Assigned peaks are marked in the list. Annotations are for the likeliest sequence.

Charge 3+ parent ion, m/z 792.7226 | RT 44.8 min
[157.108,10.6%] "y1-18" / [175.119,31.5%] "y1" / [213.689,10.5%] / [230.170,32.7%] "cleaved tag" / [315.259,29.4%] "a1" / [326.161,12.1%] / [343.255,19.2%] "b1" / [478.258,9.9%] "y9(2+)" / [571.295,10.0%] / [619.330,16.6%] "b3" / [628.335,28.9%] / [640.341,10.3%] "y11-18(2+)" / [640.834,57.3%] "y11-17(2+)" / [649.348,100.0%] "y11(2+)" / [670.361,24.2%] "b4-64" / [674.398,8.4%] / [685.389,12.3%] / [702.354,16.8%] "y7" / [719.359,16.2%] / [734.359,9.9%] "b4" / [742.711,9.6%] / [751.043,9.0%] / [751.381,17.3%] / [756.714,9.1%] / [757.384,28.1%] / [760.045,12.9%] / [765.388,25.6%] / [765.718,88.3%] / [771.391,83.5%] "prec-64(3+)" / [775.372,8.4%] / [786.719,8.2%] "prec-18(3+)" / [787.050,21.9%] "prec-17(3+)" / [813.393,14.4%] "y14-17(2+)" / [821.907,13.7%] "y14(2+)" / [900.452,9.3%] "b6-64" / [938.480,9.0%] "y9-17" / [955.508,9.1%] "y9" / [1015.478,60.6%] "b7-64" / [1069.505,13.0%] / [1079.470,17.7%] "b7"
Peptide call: (tmt)-LM(ox)EDTEDWRPRPGTGQSR [strong]
Modified residues: a TMT 6/10/11-plex tag on the N-terminus and oxidation on M2; Monoisotopic mass: 2375.1491 Da; Precursor mass error: -1.3 ppm; Bond coverage: 7 of 17; Species: Equus caballus; Measured neutral mass: 2375.146 Da; Order taken from the database: M2-E3, T5-D7, W8-R9, P10-R11, P12-S17

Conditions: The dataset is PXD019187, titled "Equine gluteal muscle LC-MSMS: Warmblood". Taxonomy: Equus caballus. Proteins were proteolysed with trypsin. The spectra were recorded on Q Exactive HF.